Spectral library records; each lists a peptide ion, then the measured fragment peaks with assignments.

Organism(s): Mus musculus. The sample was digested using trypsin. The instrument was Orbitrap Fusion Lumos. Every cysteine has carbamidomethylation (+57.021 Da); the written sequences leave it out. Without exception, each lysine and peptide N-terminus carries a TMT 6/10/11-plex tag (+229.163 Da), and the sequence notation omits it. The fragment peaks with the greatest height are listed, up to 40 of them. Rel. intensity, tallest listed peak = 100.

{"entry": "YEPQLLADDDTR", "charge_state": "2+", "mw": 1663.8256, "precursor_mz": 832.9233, "ions": [[121.028, 11], [136.076, 4, "Imm-Y"], [144.077, 4], [149.060, 17], [158.093, 8, "y1-17"], [173.150, 3], [175.119, 19, "y1"], [178.301, 8], [188.160, 3], [226.119, 13, "internal PQ"], [230.170, 51, "tag ion"], [232.141, 8], [241.129, 3], [258.156, 3, "y2-18"], [259.140, 8, "y2-17"], [276.167, 100, "y2"], [337.151, 11], [339.203, 11, "internal PQL"], [342.093, 3], [365.239, 19, "a1"], [391.195, 14, "y3"], [393.234, 16, "b1"], [480.450, 3], [494.282, 13, "a2"], [506.221, 9, "y4"], [522.277, 35, "b2"], [619.329, 3, "b3"], [621.247, 4, "y5"], [692.284, 5, "y6"], [719.391, 5, "a4"], [747.388, 22, "b4"], [805.371, 4, "y7"], [814.471, 3], [860.471, 8, "b5"], [918.453, 3, "y8"], [973.555, 3, "b6"], [1143.564, 18, "y10"], [1272.604, 3, "y11"], [1333.024, 3], [1507.707, 5]]}
Chance of being right: 99%

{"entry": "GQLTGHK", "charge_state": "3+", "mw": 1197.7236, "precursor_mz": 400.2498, "ions": [[122.072, 3], [156.077, 7], [167.093, 10, "internal GH-28"], [175.119, 3], [178.061, 4], [181.109, 3], [188.160, 6], [194.132, 4], [195.088, 10, "internal GH"], [207.088, 4], [209.104, 4], [230.171, 69, "tag ion"], [248.181, 50], [257.171, 19, "y2^2+"], [259.197, 4, "a1"], [268.164, 4], [285.682, 4, "y3^2+"], [287.192, 32, "b1"], [291.682, 3], [297.664, 12], [304.219, 20], [331.255, 4], [359.250, 4, "y1-17"], [376.276, 85, "y1"], [387.256, 40, "a2"], [415.251, 100, "b2"], [457.261, 3], [474.319, 7], [475.345, 4], [500.340, 18, "a3"], [513.335, 12, "y2"], [528.335, 16, "b3"], [570.357, 15, "y3"], [585.356, 5], [601.387, 4, "a4"], [611.373, 3, "b4-18"], [629.383, 8, "b4"], [671.404, 5, "y4"], [686.403, 7, "b5"], [700.456, 5]]}
Chance of being right: 99%

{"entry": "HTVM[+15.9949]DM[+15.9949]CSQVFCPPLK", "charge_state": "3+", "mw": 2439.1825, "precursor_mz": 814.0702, "ions": [[120.081, 16, "Imm-F"], [133.043, 18, "Imm-C(cam)"], [136.076, 7], [149.060, 8], [178.302, 12], [183.149, 8], [230.170, 54, "tag ion"], [248.181, 34], [263.069, 8, "internal M[+15.9949]D"], [293.710, 12, "y3^2+"], [342.236, 11, "y4^2+"], [357.695, 16, "b4^2+"], [367.229, 18, "b1"], [376.276, 61, "y1"], [383.208, 16], [406.202, 8, "b5-18^2+"], [415.208, 52, "b5^2+"], [456.726, 24], [465.238, 9], [468.277, 21, "b2"], [479.720, 8, "b6-18^2+"], [488.726, 27, "b6^2+"], [489.361, 25, "y2"], [497.239, 8], [523.236, 7], [525.746, 11], [539.351, 8, "a3"], [557.747, 16], [567.346, 30, "b3"], [586.412, 68, "y3"], [603.252, 7, "b8-18^2+"], [603.787, 7], [650.384, 7, "b4-64"], [683.466, 100, "y4"], [714.380, 8, "b4"], [765.408, 19, "b5-64"], [829.407, 21, "b5"], [912.448, 10, "b6-64"], [927.110, 7], [976.444, 8, "b6"]]}
Chance of being right: 99%

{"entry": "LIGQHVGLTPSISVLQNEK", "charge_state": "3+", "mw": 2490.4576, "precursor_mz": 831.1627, "ions": [[120.081, 9], [185.092, 7, "internal PS"], [188.160, 5], [230.171, 59, "tag ion"], [248.181, 25], [280.166, 6], [315.260, 11, "a1"], [343.255, 16, "b1"], [367.198, 7], [375.746, 14], [376.277, 29, "y1"], [389.743, 57, "b5^2+"], [425.280, 6], [439.277, 15, "b6^2+"], [456.339, 14, "b2"], [467.788, 32, "b7^2+"], [505.319, 14, "y2"], [510.333, 9], [513.361, 15, "b3"], [515.340, 5], [524.331, 5, "b8^2+"], [530.388, 11], [565.849, 13, "b9-18^2+"], [584.818, 5], [613.425, 17, "a4"], [619.362, 17, "y3"], [641.420, 100, "b4"], [657.890, 5, "b11-18^2+"], [730.395, 10, "y4-17"], [747.421, 16, "y4"], [750.484, 12, "a5"], [778.479, 27, "b5"], [814.462, 6], [860.505, 16, "y5"], [877.548, 10, "b6"], [934.570, 9, "b7"], [1046.604, 10, "y7"], [1047.652, 6, "b8"], [1130.694, 6, "b9-18"], [1343.778, 8, "y10"]]}
Chance of being right: 99%

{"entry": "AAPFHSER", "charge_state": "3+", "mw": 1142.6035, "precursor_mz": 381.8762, "ions": [[120.081, 5, "Imm-F"], [139.087, 12], [155.118, 7], [158.093, 9, "y1-17"], [167.082, 11], [170.121, 6], [173.150, 6], [175.119, 32, "y1"], [176.160, 6], [188.160, 5], [189.087, 9, "internal SE-28"], [203.085, 7], [217.082, 6, "internal SE"], [225.099, 8, "internal HS"], [230.171, 84, "tag ion"], [231.080, 10], [233.671, 13], [238.156, 11], [248.181, 6], [251.653, 13], [273.213, 18, "a1"], [277.187, 5], [284.205, 5], [285.135, 5, "internal FH"], [301.208, 54, "b1"], [302.154, 7], [344.250, 33, "a2"], [365.240, 10], [367.230, 5], [372.245, 100, "b2"], [376.277, 31], [391.195, 26, "y3"], [393.234, 14], [433.298, 43], [469.298, 7, "b3"], [505.320, 5], [528.254, 13, "y4"], [532.366, 6], [588.372, 10], [589.386, 5]]}
Chance of being right: 99%